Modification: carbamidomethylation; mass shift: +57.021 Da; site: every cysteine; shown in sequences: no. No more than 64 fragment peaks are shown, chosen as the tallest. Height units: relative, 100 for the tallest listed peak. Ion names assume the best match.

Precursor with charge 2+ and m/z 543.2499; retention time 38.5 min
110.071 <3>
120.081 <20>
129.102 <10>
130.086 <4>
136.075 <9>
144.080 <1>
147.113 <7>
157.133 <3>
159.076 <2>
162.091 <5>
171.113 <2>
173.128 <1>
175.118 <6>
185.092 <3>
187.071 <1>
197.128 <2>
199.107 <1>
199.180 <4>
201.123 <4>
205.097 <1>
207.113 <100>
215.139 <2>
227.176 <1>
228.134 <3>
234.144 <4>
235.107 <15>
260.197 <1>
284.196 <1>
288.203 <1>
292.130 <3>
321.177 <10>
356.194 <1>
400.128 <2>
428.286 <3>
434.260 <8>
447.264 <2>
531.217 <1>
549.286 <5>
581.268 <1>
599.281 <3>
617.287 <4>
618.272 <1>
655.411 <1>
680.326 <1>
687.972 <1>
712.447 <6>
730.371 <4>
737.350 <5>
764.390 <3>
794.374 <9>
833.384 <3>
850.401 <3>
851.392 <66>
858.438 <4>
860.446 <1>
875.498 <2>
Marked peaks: y1 = 147.113, y2 = 234.144, y3 = 321.177, y4 = 434.260, y5 = 549.286, y6 = 680.326, y7 = 737.350, y8 = 794.374, y9 = 851.392, b2 = 235.107, b3 = 292.130, y1-H2O = 129.102, y1-NH3 = 130.086, y9-H2O = 833.384, a2 = 207.113, internal LS-CO = 173.128, internal LS = 201.123, internal FG = 205.097, immonium F = 120.081
Candidates:
1. SFGGGMN[Deamidated]LSSK	99%
Modifications: deamidation on N7; Elemental formula: C45H72N12O17S; Monoisotopic mass: 1084.4859 Da; Mass error: -0.6 ppm; Backbone bonds with an ion: 9 of 10; Species: Homo sapiens; Precursor neutral mass: 1084.485 Da

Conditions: The sample comes from Homo sapiens. Enzyme: trypsin. The fragments were produced by HCD.